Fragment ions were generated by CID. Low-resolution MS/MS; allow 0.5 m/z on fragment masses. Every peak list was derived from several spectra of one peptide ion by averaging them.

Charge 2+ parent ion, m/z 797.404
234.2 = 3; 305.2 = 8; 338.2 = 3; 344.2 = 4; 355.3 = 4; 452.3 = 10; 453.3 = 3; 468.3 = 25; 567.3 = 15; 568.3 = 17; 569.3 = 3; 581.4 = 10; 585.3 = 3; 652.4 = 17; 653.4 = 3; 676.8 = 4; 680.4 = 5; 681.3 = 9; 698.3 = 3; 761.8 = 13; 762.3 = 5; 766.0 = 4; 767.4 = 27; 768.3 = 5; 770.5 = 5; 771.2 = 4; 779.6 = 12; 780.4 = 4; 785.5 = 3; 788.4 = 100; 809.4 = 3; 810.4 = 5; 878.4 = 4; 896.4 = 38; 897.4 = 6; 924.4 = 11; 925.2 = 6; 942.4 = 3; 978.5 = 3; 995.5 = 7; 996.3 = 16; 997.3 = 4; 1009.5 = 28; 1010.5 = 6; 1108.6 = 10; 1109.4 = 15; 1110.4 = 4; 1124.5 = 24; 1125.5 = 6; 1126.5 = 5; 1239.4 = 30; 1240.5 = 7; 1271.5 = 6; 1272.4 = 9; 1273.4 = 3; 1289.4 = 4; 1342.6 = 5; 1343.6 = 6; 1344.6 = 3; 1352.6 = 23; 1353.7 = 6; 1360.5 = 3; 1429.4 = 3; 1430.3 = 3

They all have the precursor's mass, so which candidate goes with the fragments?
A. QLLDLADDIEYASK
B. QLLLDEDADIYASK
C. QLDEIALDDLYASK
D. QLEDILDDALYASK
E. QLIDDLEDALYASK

E
Matched fragment ions of the b and y series: 12 for A, 12 for B, 12 for C, 14 for D and 19 for E.

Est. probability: 0.99
Annotated peaks:
234.2  y2
305.2  y3
338.2  b3-NH3
355.3  b3
452.3  b4-H2O
468.3  y4
567.3  b5-H2O
568.3  b5-NH3
569.3  b5-NH3 isotope
581.4  y5
585.3  b5
652.4  y6
653.4  y6 isotope
676.8  y12++
680.4  b6-H2O
681.3  b6-NH3
698.3  b6
767.4  y7
768.3  y7 isotope
788.4  parent-H2O++
809.4  b7-H2O
810.4  b7-NH3
878.4  y8-H2O
896.4  y8
897.4  y8 isotope
924.4  b8-H2O
942.4  b8
995.5  b9-H2O
1009.5  y9
1010.5  y9 isotope
1108.6  b10-H2O
1124.5  y10
1125.5  y10 isotope
1239.4  y11
1240.5  y11 isotope
1342.6  b12-H2O
1343.6  b12-NH3
1344.6  b12-NH3 isotope
1352.6  y12
1353.7  y12 isotope